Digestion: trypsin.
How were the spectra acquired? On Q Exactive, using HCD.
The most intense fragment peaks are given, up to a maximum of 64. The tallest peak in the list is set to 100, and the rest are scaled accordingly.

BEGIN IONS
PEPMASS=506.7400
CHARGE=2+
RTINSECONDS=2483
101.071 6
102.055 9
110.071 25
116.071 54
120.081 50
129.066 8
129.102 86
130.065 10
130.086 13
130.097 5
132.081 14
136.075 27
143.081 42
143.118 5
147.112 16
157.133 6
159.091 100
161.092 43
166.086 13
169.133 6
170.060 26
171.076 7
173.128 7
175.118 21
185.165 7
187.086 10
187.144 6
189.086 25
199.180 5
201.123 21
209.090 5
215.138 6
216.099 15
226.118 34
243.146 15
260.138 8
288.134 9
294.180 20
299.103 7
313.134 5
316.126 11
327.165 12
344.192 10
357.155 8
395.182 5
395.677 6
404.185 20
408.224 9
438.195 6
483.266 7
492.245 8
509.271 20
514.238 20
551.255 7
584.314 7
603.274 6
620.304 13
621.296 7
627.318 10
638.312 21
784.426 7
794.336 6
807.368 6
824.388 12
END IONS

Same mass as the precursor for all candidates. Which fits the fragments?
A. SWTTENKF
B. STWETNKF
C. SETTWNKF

B, which is STWETNKF. The b and y ion matches total 4 for A, 7 for B and 3 for C.

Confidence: near certain
Ion assignments: y(1) at 166.09 | y(2) at 294.18 | y(3) at 408.22 | y(4) at 509.27 | y(5) at 638.31 | y(6) at 824.39 | b(2) at 189.09 | y(4)-17 at 492.25 | y(5)-18 at 620.30 | y(6)-17 at 807.37 | y(6)-17(2+) at 404.19 | b(2)-18 at 171.08 | b(3)-18 at 357.16 | a(2) at 161.09 | internal TNK at 344.19 | imm. E at 102.06 | imm. F at 120.08 | imm. W at 159.09